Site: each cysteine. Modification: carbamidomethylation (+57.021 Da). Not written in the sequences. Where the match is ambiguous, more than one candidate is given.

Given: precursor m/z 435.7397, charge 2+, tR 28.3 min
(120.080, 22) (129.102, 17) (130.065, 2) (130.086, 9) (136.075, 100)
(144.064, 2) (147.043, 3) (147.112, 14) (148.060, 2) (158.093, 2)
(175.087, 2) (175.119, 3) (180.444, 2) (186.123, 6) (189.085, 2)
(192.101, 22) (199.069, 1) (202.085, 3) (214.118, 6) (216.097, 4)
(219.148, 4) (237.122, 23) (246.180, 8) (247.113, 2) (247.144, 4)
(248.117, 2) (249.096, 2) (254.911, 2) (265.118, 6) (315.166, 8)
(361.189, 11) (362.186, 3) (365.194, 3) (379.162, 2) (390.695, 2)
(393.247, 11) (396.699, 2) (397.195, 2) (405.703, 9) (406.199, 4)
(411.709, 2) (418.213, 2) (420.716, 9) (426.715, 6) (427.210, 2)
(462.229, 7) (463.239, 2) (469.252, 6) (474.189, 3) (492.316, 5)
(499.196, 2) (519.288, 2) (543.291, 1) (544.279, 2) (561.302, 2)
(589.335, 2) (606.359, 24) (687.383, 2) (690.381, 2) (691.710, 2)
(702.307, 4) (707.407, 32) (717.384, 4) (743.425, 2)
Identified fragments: 147.112 y1; 246.180 y2; 393.247 y3; 492.316 y4; 606.359 y5; 707.407 y6; 265.118 b2; 379.162 b3; 129.102 y1-H2O; 130.086 y1-NH3; 589.335 y5-NH3; 690.381 y6-NH3; 237.122 a2; 186.123 internal NV-CO; 214.118 internal NV; 216.097 internal TN; 219.148 internal VF-CO; 247.144 internal VF; 315.166 internal TNV; 462.229 internal TNVF; 120.080 F immonium; 136.075 Y immonium
Rank 1: YTNVFVK (confidence 0.99)
Formula: C42H63N9O11
Error: +0.2 ppm
Matched intensity: 69%
Protein: Polyadenylate-binding protein (pab-2, Q19579)
Residues whose order the peaks leave open: none

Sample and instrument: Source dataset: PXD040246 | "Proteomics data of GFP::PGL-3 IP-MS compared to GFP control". Sample species: Caenorhabditis elegans. Sample conditions: material: embryos; treatment: heat stress (26 °C); extract: GFP-Trap immunoprecipitation. Cleavage enzyme: trypsin. How were the spectra acquired? On Orbitrap Exploris 480, using HCD.